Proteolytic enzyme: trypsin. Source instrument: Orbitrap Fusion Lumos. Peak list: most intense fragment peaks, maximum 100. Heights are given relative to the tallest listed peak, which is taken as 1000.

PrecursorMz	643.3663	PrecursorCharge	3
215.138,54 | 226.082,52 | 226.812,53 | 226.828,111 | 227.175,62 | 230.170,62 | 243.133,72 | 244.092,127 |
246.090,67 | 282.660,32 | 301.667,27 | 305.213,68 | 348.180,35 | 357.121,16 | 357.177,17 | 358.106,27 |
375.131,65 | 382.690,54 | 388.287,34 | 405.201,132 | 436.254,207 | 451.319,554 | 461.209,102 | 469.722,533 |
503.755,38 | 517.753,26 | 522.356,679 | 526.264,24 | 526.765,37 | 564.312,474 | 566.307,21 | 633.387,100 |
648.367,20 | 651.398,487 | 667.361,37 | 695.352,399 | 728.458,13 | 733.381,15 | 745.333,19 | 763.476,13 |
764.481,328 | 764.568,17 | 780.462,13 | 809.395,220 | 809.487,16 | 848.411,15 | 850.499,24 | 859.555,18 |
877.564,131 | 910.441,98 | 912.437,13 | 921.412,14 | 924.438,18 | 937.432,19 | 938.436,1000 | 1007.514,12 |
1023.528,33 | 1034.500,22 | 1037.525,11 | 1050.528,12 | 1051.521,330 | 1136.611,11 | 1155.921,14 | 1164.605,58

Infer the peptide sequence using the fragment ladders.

Precursor (3+) at m/z 643.3663: neutral mass 1927.077 Da.

y series, read from the C-terminus, beginning at water plus a proton (19.018):
y1 451.319: +432.301 = K(+304.21)
y2 522.356: +71.037 = A
y3 651.398: +129.042 = E
y4 764.481: +113.083 = L/I
y5 877.564: +113.083 = L/I
Going from the last y ion to the whole peptide (MH+): 1050.52 = an open gap

b series, read from the N-terminus, beginning at a proton (1.007):
b1 436.254: +435.247 = M with the terminal +304.21
b2 564.312: +128.058 = Q
b3 695.352: +131.040 = M
b4 809.395: +114.043 = N
b5 938.436: +129.041 = E
b6 1051.521: +113.085 = L/I
b7 1164.605: +113.084 = L/I

Peptide matched to the spectrum: [TMTpro]-MQMNEIILEAK[TMTpro], computed mass 1927.077 Da. These steps cannot tell L from I.

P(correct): 99%
Ion assignments: 938.436 -> b5, 522.356 -> y2, 451.319 -> y1, 651.398 -> y3, 564.312 -> b2, 695.352 -> b3, 1051.521 -> b6, 764.481 -> y4, 809.395 -> b4, 436.254 -> b1, 877.564 -> y5, 244.092 -> internal-NE, 633.387 -> y3-H2O, 910.441 -> a5, 243.133 -> internal-EI, 305.213 -> cleaved tag, 246.090 -> internal-MN, 375.131 -> internal-MNE, 227.175 -> internal-II, 1164.605 -> b7, 215.138 -> internal-EI-CO, 226.082 -> internal-NE-H2O, 667.361 -> a3, 1023.528 -> a6, 1034.500 -> b6-NH3, 859.555 -> y5-H2O, 357.177 -> internal-NEI, 357.121 -> internal-MNE-H2O, 921.412 -> b5-NH3, 1136.611 -> a7